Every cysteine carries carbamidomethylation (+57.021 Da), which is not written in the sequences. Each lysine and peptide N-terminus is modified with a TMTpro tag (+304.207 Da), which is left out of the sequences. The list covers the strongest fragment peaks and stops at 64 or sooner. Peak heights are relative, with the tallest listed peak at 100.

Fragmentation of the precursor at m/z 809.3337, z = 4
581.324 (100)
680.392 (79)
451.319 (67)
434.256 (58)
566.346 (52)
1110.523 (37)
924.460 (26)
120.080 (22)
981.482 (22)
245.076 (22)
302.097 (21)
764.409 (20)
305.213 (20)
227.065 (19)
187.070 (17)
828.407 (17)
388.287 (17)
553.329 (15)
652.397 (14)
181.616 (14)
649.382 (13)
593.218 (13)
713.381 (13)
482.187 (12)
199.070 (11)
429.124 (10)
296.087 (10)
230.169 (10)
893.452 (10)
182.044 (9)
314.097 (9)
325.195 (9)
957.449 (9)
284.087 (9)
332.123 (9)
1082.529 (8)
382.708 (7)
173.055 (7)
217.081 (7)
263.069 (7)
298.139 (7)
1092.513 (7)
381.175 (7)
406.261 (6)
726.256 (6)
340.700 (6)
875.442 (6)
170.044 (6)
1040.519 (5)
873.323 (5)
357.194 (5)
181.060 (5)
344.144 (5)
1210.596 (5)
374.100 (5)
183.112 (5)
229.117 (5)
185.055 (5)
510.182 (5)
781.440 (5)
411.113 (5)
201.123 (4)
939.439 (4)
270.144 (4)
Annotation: y1 +K (451.319), y2 +D (566.346), y3 +M(ox) (713.381), y3²⁺ (357.194), y4 +D (828.407), y5 +E (957.449), b1 +E (434.256), b2 +F (581.324), b3 +V (680.392), b5 +ED (924.460), b6 +G (981.482), b7 +E (1110.523), y3-CH4SO (649.382), y3-CH4SO²⁺ (325.195), y4-CH4SO (764.409), y5-CH4SO (893.452), y5-H2O (939.439), y6-CH4SO (1040.519), b7-H2O (1092.513), a1 (406.261), a2 (553.329), a3 (652.397), a7 (1082.529), internal-DG (173.055), internal-GE (187.070), internal-VE-CO (201.123), internal-ED-CO (217.081), internal-ED-H2O (227.065), internal-VE (229.117), internal-ED (245.076), internal-DM(ox) (263.069), internal-EDG-H2O (284.087), internal-EDG (302.097), internal-VED (344.144), imm(F) (120.080), tag ion (305.213)
Peptide: EFVEDGEVDES(ph)DIS(ph)DFEDM(ox)DK - 99%
Mods: phosphorylation on S11, phosphorylation on S14 and oxidation on M19
Molecular formula: C118[13C]14H200N24[15N]4O59P2S
Calculated mass: 3233.3057 Da
Error: -0.0 ppm
Backbone bonds with an ion: 11 of 20
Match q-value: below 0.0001
Protein's organism: Homo sapiens

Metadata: The sample was taken from Homo sapiens. Conditions of this sample: strain: RPE1; material: cells; tmt mix: wild type and Cdh1 mutant, barasertib and untreated. Digestion enzyme: trypsin. Peptides were fragmented with HCD and the spectra were recorded on Orbitrap Eclipse.